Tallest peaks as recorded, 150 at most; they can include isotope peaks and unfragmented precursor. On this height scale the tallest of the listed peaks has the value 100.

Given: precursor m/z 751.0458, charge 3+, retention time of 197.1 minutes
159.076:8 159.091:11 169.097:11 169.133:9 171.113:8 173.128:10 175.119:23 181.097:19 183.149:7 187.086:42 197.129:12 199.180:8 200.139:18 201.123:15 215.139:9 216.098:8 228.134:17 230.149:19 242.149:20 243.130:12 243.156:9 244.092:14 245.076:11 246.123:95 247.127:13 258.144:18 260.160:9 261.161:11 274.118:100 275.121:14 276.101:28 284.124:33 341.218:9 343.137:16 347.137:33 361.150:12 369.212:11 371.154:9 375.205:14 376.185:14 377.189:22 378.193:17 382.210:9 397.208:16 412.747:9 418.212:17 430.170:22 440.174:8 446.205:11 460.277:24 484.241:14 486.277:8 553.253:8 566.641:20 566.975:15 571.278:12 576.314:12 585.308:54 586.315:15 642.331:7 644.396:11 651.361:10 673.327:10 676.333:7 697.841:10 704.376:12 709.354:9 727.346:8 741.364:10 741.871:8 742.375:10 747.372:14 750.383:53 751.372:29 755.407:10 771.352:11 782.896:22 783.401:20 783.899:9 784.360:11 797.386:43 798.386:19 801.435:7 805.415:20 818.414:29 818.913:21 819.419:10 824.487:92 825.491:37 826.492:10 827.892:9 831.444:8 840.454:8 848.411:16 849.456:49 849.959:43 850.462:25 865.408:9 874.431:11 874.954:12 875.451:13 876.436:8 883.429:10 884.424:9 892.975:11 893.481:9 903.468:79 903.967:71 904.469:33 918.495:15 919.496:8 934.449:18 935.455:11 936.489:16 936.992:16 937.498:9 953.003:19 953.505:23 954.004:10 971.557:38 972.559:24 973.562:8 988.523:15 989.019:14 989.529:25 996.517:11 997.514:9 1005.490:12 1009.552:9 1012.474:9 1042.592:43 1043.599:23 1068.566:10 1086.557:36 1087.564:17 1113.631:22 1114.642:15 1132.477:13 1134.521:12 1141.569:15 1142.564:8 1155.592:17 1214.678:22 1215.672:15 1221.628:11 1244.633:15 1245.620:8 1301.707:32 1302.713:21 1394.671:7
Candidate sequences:
- AGM[+15.9949]AVGLAGLFLEAHPDPNQAR (confident, 99%)
PTMs: oxidation on M3; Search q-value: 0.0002; Neutral mass: 2250.116 Da; Order not shown by the fragments: A1-M3, G9-L10, F11-L12, P16-D17, P18-A21
Fragment annotation:
175.119	y1
228.134	int AVG
242.149	int GLA
276.101	b3
341.218	int AVGL
347.137	b4
382.210	b5-CH4SO
418.212	a5
446.205	b5
585.308	y5
586.315	y5 iso1
697.841	y12(2+)
782.896	y14(2+)
783.401	y14(2+) iso1
783.899	y14(2+) iso2
797.386	y7
798.386	y7 iso1
818.414	y15(2+)
818.913	y15(2+) iso1
819.419	y15(2+) iso2
874.954	y16(2+)
875.451	y16(2+) iso1
903.468	y17(2+)
903.967	y17(2+) iso1
904.469	y17(2+) iso2
934.449	y8
935.455	y8 iso1
953.003	y18(2+)
953.505	y18(2+) iso1
954.004	y18(2+) iso2
988.523	y19(2+)
989.019	y19(2+) iso1
989.529	y19(2+) iso2
1005.490	y9
1134.521	y10
1394.671	y12

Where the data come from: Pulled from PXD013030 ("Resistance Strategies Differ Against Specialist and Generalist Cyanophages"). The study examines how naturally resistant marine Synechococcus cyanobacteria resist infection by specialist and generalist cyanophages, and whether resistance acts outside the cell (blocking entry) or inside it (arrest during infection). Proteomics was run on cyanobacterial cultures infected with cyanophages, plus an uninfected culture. Peptides were produced with trypsin as the protease. The fragmentation method was HCD, and the measurements were made on Q Exactive.